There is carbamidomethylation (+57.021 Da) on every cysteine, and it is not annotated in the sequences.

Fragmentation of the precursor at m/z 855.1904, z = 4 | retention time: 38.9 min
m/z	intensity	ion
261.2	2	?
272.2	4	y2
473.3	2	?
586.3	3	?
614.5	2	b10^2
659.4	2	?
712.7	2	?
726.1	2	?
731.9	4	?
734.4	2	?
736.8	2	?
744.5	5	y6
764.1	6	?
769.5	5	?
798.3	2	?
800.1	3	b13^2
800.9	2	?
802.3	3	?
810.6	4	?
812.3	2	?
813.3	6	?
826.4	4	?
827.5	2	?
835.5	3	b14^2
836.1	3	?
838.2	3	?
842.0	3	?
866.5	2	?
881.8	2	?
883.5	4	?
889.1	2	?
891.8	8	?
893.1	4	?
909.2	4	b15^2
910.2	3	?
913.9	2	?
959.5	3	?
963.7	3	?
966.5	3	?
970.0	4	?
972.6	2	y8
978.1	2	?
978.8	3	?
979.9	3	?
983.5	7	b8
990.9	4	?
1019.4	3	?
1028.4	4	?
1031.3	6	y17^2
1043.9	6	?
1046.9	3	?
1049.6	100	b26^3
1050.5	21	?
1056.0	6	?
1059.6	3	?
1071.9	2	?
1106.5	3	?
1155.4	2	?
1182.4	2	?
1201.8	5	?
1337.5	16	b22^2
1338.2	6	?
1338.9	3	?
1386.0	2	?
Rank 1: VITFHKKEPFELEAFYTNLHEVPYPDPR with an M+1 precursor
Assignment confidence: likely, 80%

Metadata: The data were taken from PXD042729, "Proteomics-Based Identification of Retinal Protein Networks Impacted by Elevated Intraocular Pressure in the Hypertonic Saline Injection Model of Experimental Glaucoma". Sampled organism(s): Rattus norvegicus. Recorded for this sample: strain: Brown Norway; material: retina. The enzyme used for digestion was trypsin. Mass spectrometer used: LTQ Orbitrap Velos. Fragment m/z values are accurate only to about 0.5.